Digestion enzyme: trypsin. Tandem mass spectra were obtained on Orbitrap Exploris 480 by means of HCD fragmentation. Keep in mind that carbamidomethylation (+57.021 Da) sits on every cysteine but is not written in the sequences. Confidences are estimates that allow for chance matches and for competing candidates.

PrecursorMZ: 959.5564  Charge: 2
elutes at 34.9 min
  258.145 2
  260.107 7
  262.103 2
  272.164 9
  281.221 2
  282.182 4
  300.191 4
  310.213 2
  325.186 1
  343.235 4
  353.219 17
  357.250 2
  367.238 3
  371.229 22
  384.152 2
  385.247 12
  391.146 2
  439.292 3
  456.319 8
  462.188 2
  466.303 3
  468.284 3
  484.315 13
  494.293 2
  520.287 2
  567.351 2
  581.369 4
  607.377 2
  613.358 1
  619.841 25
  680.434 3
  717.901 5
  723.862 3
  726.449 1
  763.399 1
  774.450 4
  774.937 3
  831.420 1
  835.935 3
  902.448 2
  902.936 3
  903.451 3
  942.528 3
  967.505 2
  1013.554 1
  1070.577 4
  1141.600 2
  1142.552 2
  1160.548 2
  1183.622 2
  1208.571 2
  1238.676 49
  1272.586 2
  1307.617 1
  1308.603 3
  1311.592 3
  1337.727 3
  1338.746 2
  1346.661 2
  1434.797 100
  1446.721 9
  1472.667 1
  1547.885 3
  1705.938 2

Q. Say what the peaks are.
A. 613.36 [y5], 726.45 [y6 +L], 942.53 [y8 +SE], 1013.55 [y9 +A], 1070.58 [y10 +G], 1141.60 [y11 +A], 1238.68 [y12 +P], 619.84 [y12++], 1337.73 [y13 +V], 717.90 [y14++ +P], 1547.89 [y15 +L], 774.45 [y15++], 1705.94 [y17 +SA], 300.19 [b3 +IVS], 371.23 [b4 +A], 484.32 [b5 +L], 581.37 [b6 +P], 680.43 [b7 +V], 1434.80 [b15], 282.18 [b3-H2O], 353.22 [b4-H2O], 466.30 [b5-H2O], 343.24 [a4], 456.32 [a5], 258.15 [int. VSA], 310.21 [int. LPV], 325.19 [int. VPAG]

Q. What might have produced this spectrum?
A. IVSALPVPAGASELEVIPR
ID confidence: 0.99
Runners-up: -

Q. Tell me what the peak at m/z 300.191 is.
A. The ion observed at m/z 300.191 is b3. It represents the first 3 residues (IVS), charge 1+.

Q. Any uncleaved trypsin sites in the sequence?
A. None present.